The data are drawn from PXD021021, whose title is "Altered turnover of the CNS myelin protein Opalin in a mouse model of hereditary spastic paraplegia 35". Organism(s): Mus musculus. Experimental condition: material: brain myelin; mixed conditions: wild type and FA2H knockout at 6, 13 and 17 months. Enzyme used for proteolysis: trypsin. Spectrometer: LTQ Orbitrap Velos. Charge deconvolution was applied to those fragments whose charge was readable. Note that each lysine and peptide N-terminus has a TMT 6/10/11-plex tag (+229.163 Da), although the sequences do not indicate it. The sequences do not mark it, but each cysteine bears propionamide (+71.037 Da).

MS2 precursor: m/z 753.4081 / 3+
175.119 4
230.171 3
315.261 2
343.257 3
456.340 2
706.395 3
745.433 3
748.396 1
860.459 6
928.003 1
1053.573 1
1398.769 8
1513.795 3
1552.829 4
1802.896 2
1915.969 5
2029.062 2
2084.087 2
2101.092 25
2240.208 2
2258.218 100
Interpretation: ILSSDDYGKDLTSVMR
Estimated probability: 90%
Alternative assignments: n/a
Elemental formula: C92[13C]8H166N22[15N]2O32S
Calculated mass: 2257.2030 Da
Mass error: -0.2 ppm
Backbone bonds with an ion: 6 of 15
Source protein: Spectrin beta chain, non-erythrocytic 1 (Sptbn1, Q62261)
Location: 660-675
Species: Mus musculus
Explained peaks: 2258.22 = p, 1398.77 = y10, 860.46 = b6, 1915.97 = y15, 1552.83 = b10, 175.12 = y1, 706.40 = y6, 343.26 = b1, 745.43 = b5, 1513.80 = y11, 230.17 = tag ion, 1802.90 = y14, 315.26 = a1, 456.34 = b2, 748.40 = y11-H2O++